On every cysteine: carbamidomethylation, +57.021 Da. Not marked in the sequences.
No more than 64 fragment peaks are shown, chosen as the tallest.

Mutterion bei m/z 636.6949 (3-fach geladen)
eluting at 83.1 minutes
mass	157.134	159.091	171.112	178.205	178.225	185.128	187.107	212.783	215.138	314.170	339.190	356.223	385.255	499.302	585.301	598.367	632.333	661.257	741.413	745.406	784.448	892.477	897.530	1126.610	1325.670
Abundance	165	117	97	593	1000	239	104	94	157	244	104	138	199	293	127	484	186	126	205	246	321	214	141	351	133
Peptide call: IAEIIK[GG]NDLWVNPLR
P(correct): 0.99
Error: -0.0 ppm
Share of listed intensity explained: 47%
Bonds covered: 9 of 14
Protein match: Testis-specific Y-encoded-like protein 2 (TSPYL2, Q9H2G4)
Organism: Homo sapiens
Measured neutral mass: 1907.063 Da
Order not fixed by the main ion series: I1-A2, I5-K6, N7-D8, P13-R15
Annotated peaks: 157.134 a2+; 159.091 W immonium; 185.128 b2+; 314.170 b3+; 385.255 y3+; 499.302 y4+; 585.301 internal-IK[GG]ND; 598.367 y5+; 741.413 y11++; 784.448 y6+; 897.530 y7+; 1126.610 y9+

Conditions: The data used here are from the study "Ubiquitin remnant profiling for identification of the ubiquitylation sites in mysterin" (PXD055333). The sample derives from Homo sapiens. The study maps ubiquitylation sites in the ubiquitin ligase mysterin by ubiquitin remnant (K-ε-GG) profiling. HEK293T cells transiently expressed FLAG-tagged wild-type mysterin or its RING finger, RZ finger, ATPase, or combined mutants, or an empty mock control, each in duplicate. Experimental condition: strain: HEK293T; material: cells; genotype: mysterin ATPase mutant (K2426A/K2775A) overexpression; extract: K-ε-GG ubiquitin remnant peptide enrichment. The proteins underwent trypsin digestion. The fragmentation method was HCD, and the measurements were made on Orbitrap Fusion Lumos.